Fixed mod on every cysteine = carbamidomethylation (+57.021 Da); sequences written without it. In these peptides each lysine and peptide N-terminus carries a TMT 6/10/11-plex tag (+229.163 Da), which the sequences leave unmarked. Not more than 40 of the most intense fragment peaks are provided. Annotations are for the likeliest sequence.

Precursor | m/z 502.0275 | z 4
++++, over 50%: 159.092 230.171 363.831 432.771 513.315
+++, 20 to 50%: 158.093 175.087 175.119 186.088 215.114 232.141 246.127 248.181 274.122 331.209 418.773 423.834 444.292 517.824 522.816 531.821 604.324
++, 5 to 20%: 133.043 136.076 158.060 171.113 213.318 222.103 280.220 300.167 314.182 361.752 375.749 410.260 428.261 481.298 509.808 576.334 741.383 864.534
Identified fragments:
- b3++, 432.771
- Imm-W, 159.092
- tag ion, 230.171
- y1, 175.119
- y5, 604.324
- internal CI-CO, 246.127
- y4, 444.292
- y1-NH3, 158.093
- y3, 331.209
- b5++, 531.821
- b5-H2O++, 522.816
- y2-NH3, 215.114
- y2, 232.141
- internal CI, 274.122
- b2++, 375.749
- y3-NH3, 314.182
- b3, 864.534
- b4++, 481.298
- y6, 741.383
- Imm-C(cam), 133.043
- Imm-Y, 136.076
Rank 1: KYNPTW(ox)HCIVGR
Assignment confidence: probable, 90%
Molecular formula: C85[13C]8H143N23[15N]2O22S
Monoisotopic mass: 2004.0769 Da
Intensity explained: 60%
Stretches of unproven order: K1-Y2

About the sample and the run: The sample was sourced from Mus musculus. Digestion enzyme: trypsin. Setup: Q Exactive HF, HCD.